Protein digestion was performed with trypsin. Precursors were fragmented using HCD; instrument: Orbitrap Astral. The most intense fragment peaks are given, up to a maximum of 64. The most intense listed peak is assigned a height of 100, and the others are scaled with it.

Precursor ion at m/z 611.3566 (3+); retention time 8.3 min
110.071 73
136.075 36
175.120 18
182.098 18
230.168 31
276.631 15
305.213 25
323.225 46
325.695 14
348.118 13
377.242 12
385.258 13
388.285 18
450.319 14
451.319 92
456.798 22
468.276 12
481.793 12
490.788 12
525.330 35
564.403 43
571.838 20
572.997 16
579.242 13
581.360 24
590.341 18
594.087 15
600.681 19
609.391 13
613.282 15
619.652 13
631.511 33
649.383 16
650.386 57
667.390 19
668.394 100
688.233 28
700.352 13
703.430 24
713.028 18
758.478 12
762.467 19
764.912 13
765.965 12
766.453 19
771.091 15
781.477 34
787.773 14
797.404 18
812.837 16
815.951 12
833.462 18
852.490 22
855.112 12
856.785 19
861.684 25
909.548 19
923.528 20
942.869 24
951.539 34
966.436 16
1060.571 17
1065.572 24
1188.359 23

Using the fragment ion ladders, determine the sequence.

Precursor m/z 611.3566 at 3+ works out to 1831.048 Da neutral mass.

The y-ion series, read from the C-terminus, with a start of 19.018 (water plus a proton):
y1 451.319: +432.301 = K(+304.21)
y2 564.403: +113.084 = L/I
y4 852.490: +288.087 = a gap that could be C(+57.02) + Q
y5 923.528: +71.038 = A
MH+ exceeds the last y ion by 908.53, corresponding to a gap, left open

b ladder, read from the N-terminal end, beginning with a proton (1.007):
b1 468.276: +467.269 = Y with the terminal +304.21
b2 581.360: +113.084 = L/I
b3 668.394: +87.034 = S
b4 781.477: +113.083 = L/I

Joining the ladders at b 781.477 and y 923.528: 128.06 = Q

Combined: (tmtpro)-YLSLQA{288.087}LK(tmtpro). These steps give only the mass of each gap. L = Leu or Ile.

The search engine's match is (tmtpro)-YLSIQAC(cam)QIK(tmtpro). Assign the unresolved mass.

- C(cam)Q: calculated 288.089, observed 288.087
The whole peptide comes to 1831.052 Da, against 1831.048 measured.

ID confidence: secure
Fragment annotation:
451.32  y_1
564.40  y_2
852.49  y_4
923.53  y_5
468.28  b_1
581.36  b_2
668.39  b_3
781.48  b_4
650.39  b_3-H2O
136.08  imm. Y
305.21  cleaved tag